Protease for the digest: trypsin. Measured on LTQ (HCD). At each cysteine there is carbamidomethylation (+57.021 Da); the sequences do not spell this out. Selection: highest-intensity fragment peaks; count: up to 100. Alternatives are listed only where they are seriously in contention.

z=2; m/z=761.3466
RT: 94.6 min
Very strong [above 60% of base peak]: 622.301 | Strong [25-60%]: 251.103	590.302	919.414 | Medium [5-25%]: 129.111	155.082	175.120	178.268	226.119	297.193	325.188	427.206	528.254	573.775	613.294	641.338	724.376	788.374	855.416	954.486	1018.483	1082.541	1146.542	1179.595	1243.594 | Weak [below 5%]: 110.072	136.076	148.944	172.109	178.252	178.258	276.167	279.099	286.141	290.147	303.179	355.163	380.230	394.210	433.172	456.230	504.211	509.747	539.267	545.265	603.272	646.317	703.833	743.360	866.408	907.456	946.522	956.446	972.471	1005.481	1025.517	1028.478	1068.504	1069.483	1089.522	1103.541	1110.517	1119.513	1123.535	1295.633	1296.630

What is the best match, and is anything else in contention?
DYPGAVMM(ox)ITHDR (confidence 0.95)

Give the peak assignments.
110.072 [imm. H] | 136.076 [imm. Y] | 155.082 [internal PG] | 175.120 [y1] | 226.119 [internal PGA] | 251.103 [a2] | 279.099 [b2] | 290.147 [y2] | 325.188 [internal PGAV] | 427.206 [y3] | 433.172 [b4] | 456.230 [internal PGAVM] | 504.211 [b5] | 509.747 [y8^2] | 528.254 [y4] | 545.265 [y9^2] | 573.775 [y10^2] | 590.302 [y11-CH4SO^2] | 613.294 [y11-H2O^2] | 622.301 [y11^2] | 641.338 [y5] | 703.833 [y12^2] | 724.376 [y6-CH4SO] | 788.374 [y6] | 855.416 [y7-CH4SO] | 919.414 [y7] | 954.486 [y8-CH4SO] | 1018.483 [y8] | 1025.517 [y9-CH4SO] | 1082.541 [y10-CH4SO] | 1089.522 [y9] | 1146.542 [y10] | 1179.595 [y11-CH4SO] | 1243.594 [y11]

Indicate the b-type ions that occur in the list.
b2, b4 and b5.

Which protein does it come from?
Energy-dependent translational throttle protein EttA (ettA, Q2K695), residues 201 to 213.